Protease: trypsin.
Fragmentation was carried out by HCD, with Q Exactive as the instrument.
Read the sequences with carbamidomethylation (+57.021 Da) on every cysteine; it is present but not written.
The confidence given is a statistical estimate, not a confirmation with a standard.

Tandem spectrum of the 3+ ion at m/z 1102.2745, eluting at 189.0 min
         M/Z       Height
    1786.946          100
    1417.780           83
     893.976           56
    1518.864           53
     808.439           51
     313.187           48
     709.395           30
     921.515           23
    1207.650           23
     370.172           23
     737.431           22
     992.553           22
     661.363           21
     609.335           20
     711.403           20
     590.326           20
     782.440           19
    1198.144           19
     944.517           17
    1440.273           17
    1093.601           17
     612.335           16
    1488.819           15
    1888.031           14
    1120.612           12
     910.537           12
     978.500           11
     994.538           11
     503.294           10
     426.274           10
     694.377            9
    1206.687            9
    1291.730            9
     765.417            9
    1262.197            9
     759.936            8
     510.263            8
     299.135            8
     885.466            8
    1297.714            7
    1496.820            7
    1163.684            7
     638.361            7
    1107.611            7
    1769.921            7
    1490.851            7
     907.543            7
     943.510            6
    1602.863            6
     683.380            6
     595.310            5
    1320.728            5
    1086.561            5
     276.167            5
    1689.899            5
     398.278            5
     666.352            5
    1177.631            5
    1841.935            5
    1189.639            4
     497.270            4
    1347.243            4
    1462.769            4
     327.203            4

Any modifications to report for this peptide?
No, nothing to report.

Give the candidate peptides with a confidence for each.
VNVIGEVAKPGVQQVPSNAPLSQAIFASGGITR
Est. probability: 99%

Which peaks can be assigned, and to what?
* 276.17 = y2
* 299.14 = int. PSN
* 313.19 = b3
* 327.20 = int. NVI
* 370.17 = int. PSNA
* 398.28 = a4
* 426.27 = b4
* 497.27 = int. PLSQA
* 503.29 = y5
* 590.33 = y6
* 595.31 = b6-NH3
* 609.34 = int. PGVQQV
* 612.34 = b6
* 661.36 = y7
* 694.38 = b7-NH3
* 709.40 = y14 2+
* 711.40 = b7
* 759.94 = b15 2+
* 765.42 = b8-NH3
* 782.44 = b8
* 808.44 = y8
* 885.47 = y18-NH3 2+
* 893.98 = y18 2+
* 910.54 = b9
* 921.52 = y9
* 943.51 = y19 2+
* 944.52 = b19 2+
* 992.55 = y10
* 1120.61 = y11
* 1163.68 = b12
* 1189.64 = y12-H2O
* 1198.14 = y24 2+
* 1207.65 = y12
* 1262.20 = y25 2+
* 1291.73 = b13
* 1297.71 = y26 2+
* 1320.73 = y13
* 1347.24 = y27 2+
* 1417.78 = y14
* 1440.27 = y29 2+
* 1488.82 = y15
* 1496.82 = y30 2+
* 1518.86 = b15
* 1602.86 = y16
* 1689.90 = y17
* 1769.92 = y18-NH3
* 1786.95 = y18
* 1888.03 = b19

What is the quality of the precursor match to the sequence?
Error +2.3 ppm vs. calculated m/z 1102.2719.

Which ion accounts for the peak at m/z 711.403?
m/z: 711.403 | Ion: b7 | Description: the first 7 residues (VNVIGEV), charge 1+

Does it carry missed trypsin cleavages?
No, none.

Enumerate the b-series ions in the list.
b3, b4, b6, b7, b8, b9, b12, b13, b15 and b19.